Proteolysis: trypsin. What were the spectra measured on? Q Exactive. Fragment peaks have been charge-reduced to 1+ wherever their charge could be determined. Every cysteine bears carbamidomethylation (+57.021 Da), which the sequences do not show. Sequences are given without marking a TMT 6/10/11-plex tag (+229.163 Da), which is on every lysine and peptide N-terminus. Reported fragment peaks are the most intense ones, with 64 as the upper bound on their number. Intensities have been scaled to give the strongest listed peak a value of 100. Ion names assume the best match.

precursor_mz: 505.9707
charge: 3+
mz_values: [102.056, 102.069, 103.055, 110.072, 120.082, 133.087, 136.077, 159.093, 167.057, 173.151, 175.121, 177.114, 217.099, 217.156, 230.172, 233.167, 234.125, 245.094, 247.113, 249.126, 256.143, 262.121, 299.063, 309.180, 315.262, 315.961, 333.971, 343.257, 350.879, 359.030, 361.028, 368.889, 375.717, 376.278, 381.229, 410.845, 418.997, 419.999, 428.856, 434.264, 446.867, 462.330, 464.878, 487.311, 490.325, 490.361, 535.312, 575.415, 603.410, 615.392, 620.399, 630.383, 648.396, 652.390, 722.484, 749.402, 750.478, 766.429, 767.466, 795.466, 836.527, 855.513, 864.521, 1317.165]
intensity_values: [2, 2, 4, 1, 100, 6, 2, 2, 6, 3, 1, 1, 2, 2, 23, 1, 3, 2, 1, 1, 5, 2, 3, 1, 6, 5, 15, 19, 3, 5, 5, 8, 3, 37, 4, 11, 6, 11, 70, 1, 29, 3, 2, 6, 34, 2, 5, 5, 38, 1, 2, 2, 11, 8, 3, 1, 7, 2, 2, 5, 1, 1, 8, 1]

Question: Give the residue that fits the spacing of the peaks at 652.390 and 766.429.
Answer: A difference of 114.039 is observed; it matches asparagine (N), residue mass 114.043.

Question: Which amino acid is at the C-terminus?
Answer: K, lysine.

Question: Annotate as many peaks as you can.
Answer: 102.056 -> Imm-E; 120.082 -> Imm-F; 230.172 -> whole tag; 234.125 -> int(FN-28); 262.121 -> int(FN); 315.262 -> a1; 343.257 -> b1; 376.278 -> y1; 462.330 -> a2; 487.311 -> y2-18; 490.325 -> b2; 575.415 -> a3; 603.410 -> b3; 652.390 -> y3; 722.484 -> a4; 749.402 -> y4-17; 750.478 -> b4; 766.429 -> y4; 836.527 -> a5; 864.521 -> b5

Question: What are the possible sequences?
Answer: LFLFNFEK
Conf.: confident, 99%

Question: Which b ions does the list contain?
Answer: b1, b2, b3, b4 and b5.

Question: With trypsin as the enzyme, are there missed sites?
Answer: None were missed.